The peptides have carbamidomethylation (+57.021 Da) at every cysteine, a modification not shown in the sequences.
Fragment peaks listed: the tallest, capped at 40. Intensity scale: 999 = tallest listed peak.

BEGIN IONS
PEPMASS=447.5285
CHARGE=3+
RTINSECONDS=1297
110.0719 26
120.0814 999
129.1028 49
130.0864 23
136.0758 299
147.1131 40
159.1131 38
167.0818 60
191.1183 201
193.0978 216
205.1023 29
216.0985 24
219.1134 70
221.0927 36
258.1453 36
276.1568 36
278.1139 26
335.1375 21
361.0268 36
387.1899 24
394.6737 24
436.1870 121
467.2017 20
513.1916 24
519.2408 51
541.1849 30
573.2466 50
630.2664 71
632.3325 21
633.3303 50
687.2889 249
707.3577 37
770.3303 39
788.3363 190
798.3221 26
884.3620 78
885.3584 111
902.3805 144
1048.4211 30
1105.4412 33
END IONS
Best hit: FAGYNTGGHCEK [99%]
PTMs: only the fixed ones
Calculated mass: 1339.5615 Da
Precursor mass error: +1.6 ppm
Explained intensity: 88%
Precursor neutral mass: 1339.564 Da
Peak identities:
Imm-H 110.0719
Imm-F 120.0814
y1-H2O 129.1028
y1-NH3 130.0864
Imm-Y 136.0758
y1 147.1131
a2 191.1183
int GY-CO 193.0978
int NT 216.0985
b2 219.1134
int GY 221.0927
y2-H2O 258.1453
y2 276.1568
int YN 278.1139
int GYN 335.1375
y7(2+) 394.6737
y3 436.1870
y4 573.2466
y5 630.2664
y6 687.2889
y7-H2O 770.3303
y7 788.3363
y8-H2O 884.3620
y8-NH3 885.3584
y8 902.3805
y9-NH3 1048.4211
y10-NH3 1105.4412

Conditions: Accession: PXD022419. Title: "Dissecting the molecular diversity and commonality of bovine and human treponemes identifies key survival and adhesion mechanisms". Sample conditions: organism: Treponema phagedenis; material: cell pellet. Digested with trypsin. Instrument: Q Exactive.